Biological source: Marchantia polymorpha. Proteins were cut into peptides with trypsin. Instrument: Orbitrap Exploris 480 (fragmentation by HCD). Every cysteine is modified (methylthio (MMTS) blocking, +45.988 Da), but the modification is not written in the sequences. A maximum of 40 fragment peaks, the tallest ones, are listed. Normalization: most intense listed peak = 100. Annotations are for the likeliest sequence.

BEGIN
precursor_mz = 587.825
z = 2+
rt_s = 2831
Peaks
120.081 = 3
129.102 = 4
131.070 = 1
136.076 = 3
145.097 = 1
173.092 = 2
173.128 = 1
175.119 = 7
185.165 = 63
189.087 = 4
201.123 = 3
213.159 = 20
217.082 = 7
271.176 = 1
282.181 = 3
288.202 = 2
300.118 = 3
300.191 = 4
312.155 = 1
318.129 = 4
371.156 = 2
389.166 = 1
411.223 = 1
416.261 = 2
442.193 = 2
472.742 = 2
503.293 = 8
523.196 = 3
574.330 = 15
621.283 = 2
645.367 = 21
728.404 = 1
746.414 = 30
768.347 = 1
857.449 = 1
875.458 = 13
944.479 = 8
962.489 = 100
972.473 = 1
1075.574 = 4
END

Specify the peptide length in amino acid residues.
Peptide length = 11 residues.

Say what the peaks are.
175.12 [y1], 288.20 [y2], 416.26 [y3], 503.29 [y4], 574.33 [y5], 645.37 [y6], 746.41 [y7], 875.46 [y8], 962.49 [y9], 1075.57 [y10], 213.16 [b2], 300.19 [b3], 271.18 [y2-NH3], 728.40 [y7-H2O], 857.45 [y8-H2O], 944.48 [y9-H2O], 472.74 [y9-H2O++], 282.18 [b3-H2O], 411.22 [b4-H2O], 185.17 [a2], 145.10 [int. TA-CO], 173.09 [int. TA], 173.13 [int. IS-CO], 189.09 [int. SE-CO], 201.12 [int. IS], 217.08 [int. SE], 300.12 [int. SET-H2O], 318.13 [int. SET], 389.17 [int. SETA]

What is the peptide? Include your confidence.
VISETAASQLR (0.99)

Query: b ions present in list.
b2 and b3.

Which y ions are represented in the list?
y1, y2, y3, y4, y5, y6, y7, y8, y9 and y10.

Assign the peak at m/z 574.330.
What appears at m/z 574.330 is y5, namely the last 5 residues (ASQLR), charge 1+.

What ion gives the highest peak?
It is y9 at m/z 962.489: the last 9 residues (SETAASQLR), charge 1+.